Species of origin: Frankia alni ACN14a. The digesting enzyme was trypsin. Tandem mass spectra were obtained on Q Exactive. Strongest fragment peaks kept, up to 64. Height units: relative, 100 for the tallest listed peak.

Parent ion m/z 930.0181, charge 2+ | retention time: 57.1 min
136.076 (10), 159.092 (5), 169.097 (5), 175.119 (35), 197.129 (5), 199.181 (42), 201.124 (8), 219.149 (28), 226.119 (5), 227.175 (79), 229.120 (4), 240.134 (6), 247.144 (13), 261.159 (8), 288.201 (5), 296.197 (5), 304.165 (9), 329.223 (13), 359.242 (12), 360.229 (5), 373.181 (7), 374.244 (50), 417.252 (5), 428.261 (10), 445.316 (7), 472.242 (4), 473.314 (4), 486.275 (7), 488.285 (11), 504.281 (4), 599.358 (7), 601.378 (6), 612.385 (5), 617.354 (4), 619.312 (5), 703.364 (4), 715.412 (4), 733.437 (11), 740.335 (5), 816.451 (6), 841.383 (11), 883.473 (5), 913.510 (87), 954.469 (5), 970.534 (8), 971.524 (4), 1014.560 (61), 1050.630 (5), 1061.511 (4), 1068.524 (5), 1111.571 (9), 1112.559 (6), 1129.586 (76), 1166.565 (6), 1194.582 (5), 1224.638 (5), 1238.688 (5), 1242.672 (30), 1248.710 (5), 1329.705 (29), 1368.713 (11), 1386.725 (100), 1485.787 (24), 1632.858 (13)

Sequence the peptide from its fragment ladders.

The uncharged mass of the precursor at m/z 930.0181 (2+) is 1858.022 Da.

For the y series, read from the C-terminus and start from water plus a proton (19.018):
y1 175.119: +156.101 = R
y2 288.201: +113.082 = L/I
y3 359.242: +71.041 = A
y4 488.285: +129.043 = E
y6 715.412: +227.127 = a gap that could be A + R, or L/I + N, or Q + V
y7 816.451: +101.039 = T
y8 913.510: +97.059 = P
y9 1014.560: +101.050 = T
y10 1129.586: +115.026 = D
y11 1242.672: +113.086 = L/I
y12 1329.705: +87.033 = S
y13 1386.725: +57.020 = G
y14 1485.787: +99.062 = V
y15 1632.858: +147.071 = F
Last y -> MH+ (whole peptide): 226.17 = a mass that would fit L/I + L/I

b ladder from the N-terminus, baseline proton = 1.007:
b2 227.175: +226.168 = a mass that would fit L/I + L/I
b3 374.244: +147.069 = F
b4 473.314: +99.070 = V

Result: {226.168}FVGSLDTPT{227.127}EALR, incomplete where a mass is shown. L is written for L/I.

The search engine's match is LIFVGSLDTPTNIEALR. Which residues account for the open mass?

LI accounts for the 226.168 gap (calc. 226.168).
NI accounts for the 227.127 gap (calc. 227.127).
The peptide's calculated mass is 1858.020 Da.

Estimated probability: 0.99
Ion assignments: 175.119 (y1), 199.181 (a2), 201.124 (int SL), 219.149 (int FV-CO), 227.175 (b2), 229.120 (int LD), 247.144 (int FV), 261.159 (int IF), 288.201 (y2), 304.165 (int FVG), 359.242 (y3), 360.229 (int IFV), 374.244 (b3), 417.252 (int IFVG), 445.316 (a4), 473.314 (b4), 488.285 (y4), 599.358 (b6-H2O), 715.412 (y6), 816.451 (y7), 913.510 (y8), 1014.560 (y9), 1111.571 (y10-H2O), 1112.559 (y10-NH3), 1129.586 (y10), 1242.672 (y11), 1329.705 (y12), 1368.713 (y13-H2O), 1386.725 (y13), 1485.787 (y14), 1632.858 (y15)